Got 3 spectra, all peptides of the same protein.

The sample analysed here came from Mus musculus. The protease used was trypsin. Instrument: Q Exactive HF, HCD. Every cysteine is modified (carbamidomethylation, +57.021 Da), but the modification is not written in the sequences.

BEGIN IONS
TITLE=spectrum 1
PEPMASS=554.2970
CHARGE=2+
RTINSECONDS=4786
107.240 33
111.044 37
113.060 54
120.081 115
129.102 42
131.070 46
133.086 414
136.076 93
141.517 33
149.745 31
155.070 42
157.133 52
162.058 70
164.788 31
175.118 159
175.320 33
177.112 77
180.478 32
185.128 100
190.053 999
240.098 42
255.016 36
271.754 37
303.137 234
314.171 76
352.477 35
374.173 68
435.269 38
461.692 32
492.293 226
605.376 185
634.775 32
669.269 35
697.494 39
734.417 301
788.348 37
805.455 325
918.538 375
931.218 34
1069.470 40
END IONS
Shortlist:
#1 [+42.0106]-M[+15.9949]LAELGFIR (0.99)
Ions assigned:
120.081: immonium F
157.133: internal LA-28
162.058: a1
175.118: y1
185.128: internal LA
190.053: b1
303.137: b2
314.171: internal LAE
374.173: b3
435.269: y3
492.293: y4
605.376: y5
734.417: y6
805.455: y7
918.538: y8

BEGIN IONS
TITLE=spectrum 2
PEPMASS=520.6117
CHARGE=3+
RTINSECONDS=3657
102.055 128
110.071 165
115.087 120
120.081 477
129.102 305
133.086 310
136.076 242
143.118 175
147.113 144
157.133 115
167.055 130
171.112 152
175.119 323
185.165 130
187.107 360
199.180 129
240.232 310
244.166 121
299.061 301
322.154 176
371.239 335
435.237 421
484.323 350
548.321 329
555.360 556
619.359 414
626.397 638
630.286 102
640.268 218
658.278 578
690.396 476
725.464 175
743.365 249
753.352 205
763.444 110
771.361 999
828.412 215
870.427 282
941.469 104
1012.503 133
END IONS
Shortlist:
#1 EGDREAIVAALLM[+15.9949]R (0.99)
Ions assigned:
102.055: a1
143.118: internal VA-28
171.112: internal VA
175.119: y1
322.154: y2
371.239: y3-64
435.237: y3
484.323: y4-64
548.321: y4
555.360: y5-64
619.359: y5
626.397: y6-64
630.286: a6
640.268: b6-18
658.278: b6
690.396: y6
725.464: y7-64
743.365: a7
753.352: b7-18
771.361: b7
870.427: b8
941.469: b9
1012.503: b10

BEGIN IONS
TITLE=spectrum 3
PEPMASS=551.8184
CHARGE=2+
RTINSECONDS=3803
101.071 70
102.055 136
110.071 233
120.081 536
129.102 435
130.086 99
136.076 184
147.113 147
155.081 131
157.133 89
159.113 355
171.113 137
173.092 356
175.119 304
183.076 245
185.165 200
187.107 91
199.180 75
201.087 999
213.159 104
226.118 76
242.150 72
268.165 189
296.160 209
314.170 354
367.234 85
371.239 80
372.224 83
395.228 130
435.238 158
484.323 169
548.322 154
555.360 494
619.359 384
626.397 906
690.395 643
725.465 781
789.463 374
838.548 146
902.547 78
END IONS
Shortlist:
#1 EAIVAALLM[+15.9949]R (0.99)
Ions assigned:
102.055: a1
171.113: internal VA
173.092: a2
175.119: y1
183.076: b2-18
185.165: internal IV-28
201.087: b2
213.159: internal IV
242.150: internal VAA
296.160: b3-18
314.170: b3
371.239: y3-64
395.228: b4-18
435.238: y3
484.323: y4-64
548.322: y4
555.360: y5-64
619.359: y5
626.397: y6-64
690.395: y6
725.465: y7-64
789.463: y7
838.548: y8-64
902.547: y8

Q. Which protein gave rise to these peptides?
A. Probable ATP-dependent RNA helicase DDX27 (Ddx27, Q921N6).

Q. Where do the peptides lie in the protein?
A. MLAELGFIR (1-9), EGDREAIVAALLMR (413-426), EAIVAALLMR (417-426).

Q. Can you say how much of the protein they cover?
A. Together they cover 23 out of 760 residues (3%).